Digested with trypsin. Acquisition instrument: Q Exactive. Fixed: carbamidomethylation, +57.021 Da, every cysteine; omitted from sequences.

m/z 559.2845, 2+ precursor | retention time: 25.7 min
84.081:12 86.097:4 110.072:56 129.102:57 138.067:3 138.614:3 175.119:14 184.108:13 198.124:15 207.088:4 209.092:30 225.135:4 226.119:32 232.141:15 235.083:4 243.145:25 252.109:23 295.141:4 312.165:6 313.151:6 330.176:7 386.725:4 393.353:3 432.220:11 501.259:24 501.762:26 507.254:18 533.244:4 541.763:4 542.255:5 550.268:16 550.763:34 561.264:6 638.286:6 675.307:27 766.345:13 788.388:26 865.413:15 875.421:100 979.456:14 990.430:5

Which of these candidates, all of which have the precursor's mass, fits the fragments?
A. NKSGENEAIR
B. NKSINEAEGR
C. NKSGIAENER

B - NKSINEAEGR. Matches among the b and y ions: 5 for A, 9 for B and 5 for C.

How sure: confident, 99%
Matched peaks: 875.421 is y(8)+ | 226.119 is b(2)-NH3+ | 675.307 is y(6)+ | 788.388 is y(7)+ | 243.145 is b(2)+ | 232.141 is y(2)+ | 175.119 is y(1)+ | 84.081 is Imm-K-NH3 | 432.220 is y(4)+ | 330.176 is b(3)+ | 561.264 is y(5)+ | 313.151 is b(3)-NH3+ | 312.165 is b(3)-H2O+ | 86.097 is Imm-L/I | 225.135 is b(2)-H2O+
Another precursor seems to contribute: HNVQGEYNR (2+), giving 252.109 is b(2)+ | 638.286 is y(5)+ | 766.345 is y(6)+ | 865.413 is y(7)+ | 979.456 is y(8)+